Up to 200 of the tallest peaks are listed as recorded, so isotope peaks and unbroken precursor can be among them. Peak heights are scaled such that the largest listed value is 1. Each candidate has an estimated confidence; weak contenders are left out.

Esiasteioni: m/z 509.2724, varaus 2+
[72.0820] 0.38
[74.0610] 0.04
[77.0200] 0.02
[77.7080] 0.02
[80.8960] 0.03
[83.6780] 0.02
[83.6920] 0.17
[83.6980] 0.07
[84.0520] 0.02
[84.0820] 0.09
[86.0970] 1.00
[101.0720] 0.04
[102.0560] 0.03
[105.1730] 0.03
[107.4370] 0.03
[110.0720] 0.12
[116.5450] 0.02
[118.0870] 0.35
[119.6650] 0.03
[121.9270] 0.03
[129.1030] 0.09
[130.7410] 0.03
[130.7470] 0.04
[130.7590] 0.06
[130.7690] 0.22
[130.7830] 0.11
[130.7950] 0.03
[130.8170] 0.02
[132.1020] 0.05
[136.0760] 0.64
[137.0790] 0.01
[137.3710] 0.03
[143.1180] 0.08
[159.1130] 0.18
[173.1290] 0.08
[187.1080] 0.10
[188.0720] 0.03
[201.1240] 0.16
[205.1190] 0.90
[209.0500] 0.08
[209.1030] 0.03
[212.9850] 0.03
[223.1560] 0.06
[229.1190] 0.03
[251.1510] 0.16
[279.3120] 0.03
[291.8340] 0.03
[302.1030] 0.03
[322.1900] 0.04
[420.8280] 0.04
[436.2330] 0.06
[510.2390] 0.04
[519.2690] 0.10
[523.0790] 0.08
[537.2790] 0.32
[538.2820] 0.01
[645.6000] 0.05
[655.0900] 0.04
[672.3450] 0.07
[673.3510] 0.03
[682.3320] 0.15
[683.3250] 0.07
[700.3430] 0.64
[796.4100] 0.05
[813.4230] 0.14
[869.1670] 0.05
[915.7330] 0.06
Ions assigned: 118.0870 is y(1), 205.1190 is y(2), 251.1510 is b(2), 322.1900 is b(3), 436.2330 is b(4), 537.2790 is b(5), 700.3430 is b(6), 813.4230 is b(7), 187.1080 is y(2)-H2O, 519.2690 is b(5)-H2O, 682.3320 is b(6)-H2O, 683.3250 is b(6)-NH3, 796.4100 is b(7)-NH3, 223.1560 is a(2), 672.3450 is a(6), 173.1290 is internal IS-CO, 201.1240 is internal IS, 72.0820 is Imm-V, 74.0610 is Imm-T, 86.0970 is Imm-L/I, 110.0720 is Imm-H, 136.0760 is Imm-Y, 137.0790 is Imm-Y iso1, 538.2820 is b(5) iso1, 673.3510 is a(6) iso1
Peptide candidates:
1. HLANTYISV [high]
Mods: none
Calculated mass: 1016.5291 Da
Explained intensity: 71%
Bonds covered: 7 of 8
Protein: Gamma-adducin (ADD3, Q9UEY8)
Protein positions: 155-163
Order taken from the database: H1-L2

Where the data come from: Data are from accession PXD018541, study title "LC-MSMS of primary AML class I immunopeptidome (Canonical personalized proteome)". This sample is of Homo sapiens origin. Digestion: none; peptides measured without protease treatment. MS instrument: Q Exactive HF.